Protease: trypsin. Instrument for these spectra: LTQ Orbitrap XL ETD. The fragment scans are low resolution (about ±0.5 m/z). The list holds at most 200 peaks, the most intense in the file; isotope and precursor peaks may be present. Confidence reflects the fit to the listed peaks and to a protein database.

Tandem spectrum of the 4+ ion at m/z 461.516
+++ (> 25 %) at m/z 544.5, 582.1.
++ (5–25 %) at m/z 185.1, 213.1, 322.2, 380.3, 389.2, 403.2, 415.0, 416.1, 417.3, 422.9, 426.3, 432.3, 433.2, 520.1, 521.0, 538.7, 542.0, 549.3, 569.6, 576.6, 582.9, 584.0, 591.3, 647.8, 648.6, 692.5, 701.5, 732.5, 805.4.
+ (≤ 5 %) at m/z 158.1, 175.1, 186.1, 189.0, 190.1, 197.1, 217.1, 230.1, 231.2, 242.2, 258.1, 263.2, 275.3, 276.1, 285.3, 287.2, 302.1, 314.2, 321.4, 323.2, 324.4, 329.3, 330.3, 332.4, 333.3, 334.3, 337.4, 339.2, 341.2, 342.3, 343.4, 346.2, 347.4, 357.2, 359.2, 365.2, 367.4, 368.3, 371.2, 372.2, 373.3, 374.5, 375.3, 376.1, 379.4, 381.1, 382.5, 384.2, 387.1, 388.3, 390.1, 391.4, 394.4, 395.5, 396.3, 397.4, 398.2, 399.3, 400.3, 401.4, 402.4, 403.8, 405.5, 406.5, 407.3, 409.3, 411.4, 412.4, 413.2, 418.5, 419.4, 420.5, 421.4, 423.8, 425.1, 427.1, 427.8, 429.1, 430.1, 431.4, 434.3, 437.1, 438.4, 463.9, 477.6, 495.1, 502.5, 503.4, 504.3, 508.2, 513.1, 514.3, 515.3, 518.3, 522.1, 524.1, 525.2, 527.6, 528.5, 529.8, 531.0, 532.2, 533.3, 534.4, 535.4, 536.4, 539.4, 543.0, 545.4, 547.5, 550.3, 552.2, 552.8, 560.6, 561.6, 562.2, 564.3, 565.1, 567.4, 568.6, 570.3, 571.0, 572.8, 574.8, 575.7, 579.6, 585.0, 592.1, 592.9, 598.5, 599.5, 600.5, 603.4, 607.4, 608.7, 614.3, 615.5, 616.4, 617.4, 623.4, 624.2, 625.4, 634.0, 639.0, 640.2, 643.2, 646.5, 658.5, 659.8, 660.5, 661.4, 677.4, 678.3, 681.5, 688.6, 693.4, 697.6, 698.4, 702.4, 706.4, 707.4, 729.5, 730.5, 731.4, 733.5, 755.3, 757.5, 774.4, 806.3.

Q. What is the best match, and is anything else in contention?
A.
1) VITKGDDKPVIQVQFR (confidence 99%)

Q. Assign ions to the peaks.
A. 175.1 -> y1; 213.1 -> b2; 322.2 -> y2; 432.3 -> y3-H2O or b12 3+; 544.5 -> y14 3+; 549.3 -> y4; 550.3 -> y4 13C; 582.1 -> y15 3+; 647.8 -> b12 2+; 677.4 -> y5; 678.3 -> y5 13C

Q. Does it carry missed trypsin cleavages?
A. Missed cleavages: 1; C-terminal to K4.

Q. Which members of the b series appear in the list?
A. b2 and b12.